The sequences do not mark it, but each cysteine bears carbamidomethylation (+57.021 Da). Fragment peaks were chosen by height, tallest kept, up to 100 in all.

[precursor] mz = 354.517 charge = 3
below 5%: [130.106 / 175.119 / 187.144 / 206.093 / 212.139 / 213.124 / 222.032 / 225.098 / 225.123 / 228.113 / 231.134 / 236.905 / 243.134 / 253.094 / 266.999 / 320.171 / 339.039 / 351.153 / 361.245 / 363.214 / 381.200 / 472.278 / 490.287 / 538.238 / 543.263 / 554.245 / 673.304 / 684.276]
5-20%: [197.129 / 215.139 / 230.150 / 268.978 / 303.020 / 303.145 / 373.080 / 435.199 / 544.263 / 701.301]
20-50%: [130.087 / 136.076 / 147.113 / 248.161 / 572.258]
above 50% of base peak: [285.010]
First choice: YRDHEITK
Confidence in the match: 0.99
Backbone bonds with an ion: 6 of 7
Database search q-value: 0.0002
Protein: Kallikrein B1 (KLKB1, A0A5F5PM23)
Organism: Equus caballus
Order not shown by the fragments: Y1-R2
Annotated peaks:
  130.09 y1-NH3
  136.08 imm Y
  147.11 y1
  187.14 int. IT-CO
  197.13 int. IT-H2O
  215.14 int. IT
  225.10 int. DH-CO
  225.12 int. EI-H2O
  230.15 y2-H2O
  231.13 y2-NH3
  243.13 int. EI
  248.16 y2
  253.09 int. DH
  303.15 b2-NH3
  320.17 b2
  351.15 b5++
  361.25 y3
  435.20 b3
  472.28 y4-H2O
  490.29 y4
  538.24 int. RDHE
  544.26 a4
  554.25 b4-H2O
  572.26 b4
  673.30 a5
  684.28 b5-NH3
  701.30 b5

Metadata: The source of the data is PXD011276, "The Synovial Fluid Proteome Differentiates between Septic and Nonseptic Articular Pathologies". The sample was taken from Equus caballus. Conditions of this sample: material: synovial fluid; health: osteochondrosis; extract: ProteoMiner low-abundance protein enrichment, on-bead tryptic digest. For digestion, trypsin was used. Measurements were performed with Q Exactive as the instrument.